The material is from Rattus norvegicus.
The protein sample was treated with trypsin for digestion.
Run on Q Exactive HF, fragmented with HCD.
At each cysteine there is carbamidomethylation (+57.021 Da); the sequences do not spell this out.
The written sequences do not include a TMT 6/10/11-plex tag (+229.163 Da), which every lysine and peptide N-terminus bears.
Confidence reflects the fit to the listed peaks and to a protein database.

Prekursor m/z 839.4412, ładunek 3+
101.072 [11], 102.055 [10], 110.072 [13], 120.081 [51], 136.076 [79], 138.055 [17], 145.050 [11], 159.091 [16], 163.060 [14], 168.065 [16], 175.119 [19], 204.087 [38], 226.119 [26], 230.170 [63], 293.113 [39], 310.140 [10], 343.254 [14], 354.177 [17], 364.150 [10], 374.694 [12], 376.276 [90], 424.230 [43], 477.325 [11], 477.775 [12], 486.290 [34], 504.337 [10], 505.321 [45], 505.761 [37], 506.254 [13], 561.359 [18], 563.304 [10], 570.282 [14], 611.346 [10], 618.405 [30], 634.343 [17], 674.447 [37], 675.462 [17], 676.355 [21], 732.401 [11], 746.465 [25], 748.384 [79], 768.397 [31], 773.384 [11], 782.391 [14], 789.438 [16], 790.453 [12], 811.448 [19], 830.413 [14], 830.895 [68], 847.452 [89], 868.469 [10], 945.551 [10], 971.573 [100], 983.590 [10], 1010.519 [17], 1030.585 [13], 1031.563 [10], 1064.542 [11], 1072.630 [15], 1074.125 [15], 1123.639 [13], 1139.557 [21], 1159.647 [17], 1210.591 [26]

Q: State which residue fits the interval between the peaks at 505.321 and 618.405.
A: The gap is 113.084, which matches leucine or isoleucine (L/I), residue mass 113.084.

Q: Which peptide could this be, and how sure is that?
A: DFAANVYEAFSTPQQLEK
Reliability: confident, 99%

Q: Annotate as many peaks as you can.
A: 101.072 -> immonium Q, 102.055 -> immonium E, 120.081 -> immonium F, 136.076 -> immonium Y, 226.119 -> internal PQ, 230.170 -> whole tag, 293.113 -> internal YE, 354.177 -> internal PQQ, 364.150 -> internal YEA, 376.276 -> y1, 477.775 -> y6-NH3^2, 486.290 -> y6^2, 505.321 -> y2, 563.304 -> b3, 618.405 -> y3, 634.343 -> b4, 746.465 -> y4, 748.384 -> b5, 830.413 -> b6-NH3, 847.452 -> b6, 971.573 -> y6, 1010.519 -> b7, 1072.630 -> y7, 1139.557 -> b8, 1159.647 -> y8, 1210.591 -> b9

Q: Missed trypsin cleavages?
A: Count: 0.

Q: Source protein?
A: Peroxisomal biogenesis factor 3 (Pex3, Q9JJK4), residues 355 to 372.

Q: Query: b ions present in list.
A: b3, b4, b5, b6, b7, b8 and b9.